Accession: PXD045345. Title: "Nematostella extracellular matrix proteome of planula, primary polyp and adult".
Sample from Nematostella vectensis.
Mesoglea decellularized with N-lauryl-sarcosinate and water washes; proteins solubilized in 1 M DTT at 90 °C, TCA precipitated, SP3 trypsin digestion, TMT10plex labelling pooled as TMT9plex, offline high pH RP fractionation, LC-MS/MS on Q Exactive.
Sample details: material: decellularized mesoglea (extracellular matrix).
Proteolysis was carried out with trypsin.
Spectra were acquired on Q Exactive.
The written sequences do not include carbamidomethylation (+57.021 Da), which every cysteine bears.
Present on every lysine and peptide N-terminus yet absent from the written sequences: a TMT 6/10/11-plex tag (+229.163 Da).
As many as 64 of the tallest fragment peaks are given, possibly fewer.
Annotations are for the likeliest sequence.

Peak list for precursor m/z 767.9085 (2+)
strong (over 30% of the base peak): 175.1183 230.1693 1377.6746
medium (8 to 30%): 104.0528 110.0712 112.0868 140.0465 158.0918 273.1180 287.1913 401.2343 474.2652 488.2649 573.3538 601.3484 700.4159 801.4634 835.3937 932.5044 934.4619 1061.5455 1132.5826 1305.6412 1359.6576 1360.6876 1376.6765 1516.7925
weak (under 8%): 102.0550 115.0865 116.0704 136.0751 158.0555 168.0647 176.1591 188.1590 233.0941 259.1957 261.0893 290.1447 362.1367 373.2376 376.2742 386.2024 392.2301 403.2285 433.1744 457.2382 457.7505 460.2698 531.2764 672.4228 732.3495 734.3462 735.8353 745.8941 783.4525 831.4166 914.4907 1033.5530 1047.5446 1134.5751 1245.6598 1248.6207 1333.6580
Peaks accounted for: 175.12 y1+, 290.14 y2+, 403.23 y3+, 474.27 y4+, 734.35 y6+, 835.39 y7+, 934.46 y8+, 1047.54 y9+, 1134.58 y10+, 1248.62 y11+, 287.19 b1+, 401.23 b2+, 488.26 b3+, 601.35 b4+, 700.42 b5+, 801.46 b6+, 932.50 b7+, 1061.55 b8+, 1132.58 b9+, 1245.66 b10+, 1360.69 b11+, 158.09 y1-NH3+, 273.12 y2-NH3+, 386.20 y3-NH3+, 457.24 y4-NH3+, 783.45 b6-H2O+, 914.49 b7-H2O+, 259.20 a1+, 373.24 a2+, 460.27 a3+, 573.35 a4+, 672.42 a5+, 1033.55 a8+, 233.09 TM internal, 261.09 ME internal, 362.14 TME internal, 433.17 TMEA internal, 102.06 imm(E), 104.05 imm(M), 112.09 imm(R-NH3), 230.17 cleaved tag
Putative peptide: GNSIVTMEALDR
Reliability: 99%
Mods: only the fixed ones; Calculated mass: 1533.8024 Da; Precursor error: +0.0 ppm; Bond coverage: 11 of 11; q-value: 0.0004; Protein's organism: Nematostella vectensis; Measured neutral mass: 1533.802 Da; Stretches of unproven order: none